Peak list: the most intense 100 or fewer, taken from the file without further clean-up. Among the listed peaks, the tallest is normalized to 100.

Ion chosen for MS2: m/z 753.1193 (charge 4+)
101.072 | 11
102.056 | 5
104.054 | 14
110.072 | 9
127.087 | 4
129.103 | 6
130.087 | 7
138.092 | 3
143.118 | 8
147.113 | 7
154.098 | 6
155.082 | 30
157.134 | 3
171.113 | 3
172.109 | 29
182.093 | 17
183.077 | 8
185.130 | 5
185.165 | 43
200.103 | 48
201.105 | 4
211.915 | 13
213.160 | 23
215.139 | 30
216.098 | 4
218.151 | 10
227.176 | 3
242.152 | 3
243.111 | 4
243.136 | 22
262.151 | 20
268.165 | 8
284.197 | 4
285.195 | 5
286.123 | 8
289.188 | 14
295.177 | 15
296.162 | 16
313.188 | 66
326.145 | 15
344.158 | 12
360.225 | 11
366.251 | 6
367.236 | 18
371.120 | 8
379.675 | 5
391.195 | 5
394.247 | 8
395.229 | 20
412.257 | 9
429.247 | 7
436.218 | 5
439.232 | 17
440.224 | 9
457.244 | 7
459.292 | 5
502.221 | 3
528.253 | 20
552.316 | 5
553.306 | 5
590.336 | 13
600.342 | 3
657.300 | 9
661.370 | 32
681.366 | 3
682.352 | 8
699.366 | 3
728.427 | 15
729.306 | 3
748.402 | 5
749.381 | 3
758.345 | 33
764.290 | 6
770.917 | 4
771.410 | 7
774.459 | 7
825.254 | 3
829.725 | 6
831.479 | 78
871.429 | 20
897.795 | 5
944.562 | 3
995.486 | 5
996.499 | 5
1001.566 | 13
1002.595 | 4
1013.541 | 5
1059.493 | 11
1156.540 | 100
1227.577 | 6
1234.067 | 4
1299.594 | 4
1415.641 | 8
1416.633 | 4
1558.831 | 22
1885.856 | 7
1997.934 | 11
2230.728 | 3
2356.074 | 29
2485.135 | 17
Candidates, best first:
1) QALVIEGSDVLANHFGMAPGMLTEHESR [0.99]
Calculated mass: 3008.4484 Da | Explained intensity: 60% | Backbone bonds with an ion: 16 of 27 | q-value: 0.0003 | Source protein: Putative competence-damage inducible protein (cinA, P46323) | Protein positions: 121-148 | Protein's organism: Bacillus subtilis | Measured neutral mass: 3008.448 Da
Peak assignments:
- 101.072: a1
- 102.056: imm(E)
- 104.054: imm(M)
- 110.072: imm(H)
- 127.087: int PG-28
- 155.082: int PG
- 157.134: int AL-28
- 172.109: a2
- 182.093: b2-18
- 183.077: b2-17
- 185.130: int AL
- 185.165: int LV-28
- 200.103: b2
- 201.105: b2+i
- 213.160: int LV
- 215.139: int LT
- 243.136: int IE
- 262.151: y2
- 284.197: int ALV
- 285.195: a3
- 286.123: int PGM
- 295.177: b3-18
- 296.162: b3-17
- 313.188: b3
- 379.675: y6^2
- 391.195: y3
- 394.247: b4-18
- 395.229: b4-17
- 412.257: b4
- 436.218: y7^2
- 528.253: y4
- 657.300: y5
- 758.345: y6
- 871.429: y7
- 1059.493: y9
- 1156.540: y10
- 1227.577: y11
- 1234.067: y23-18^2
- 1415.641: y13
- 1416.633: y13+i
- 1997.934: y18
- 2356.074: y22
- 2485.135: y23

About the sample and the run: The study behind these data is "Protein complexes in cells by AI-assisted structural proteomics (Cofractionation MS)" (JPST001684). Sample source (organism): Bacillus subtilis subsp. subtilis str. 168. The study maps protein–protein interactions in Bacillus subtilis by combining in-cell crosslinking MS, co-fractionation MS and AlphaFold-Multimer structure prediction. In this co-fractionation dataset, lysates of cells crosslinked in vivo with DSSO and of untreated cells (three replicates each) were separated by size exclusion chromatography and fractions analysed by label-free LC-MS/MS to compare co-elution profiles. Recorded for this sample: strain: 168. Proteolysis was carried out with trypsin. Acquisition was done on Q Exactive.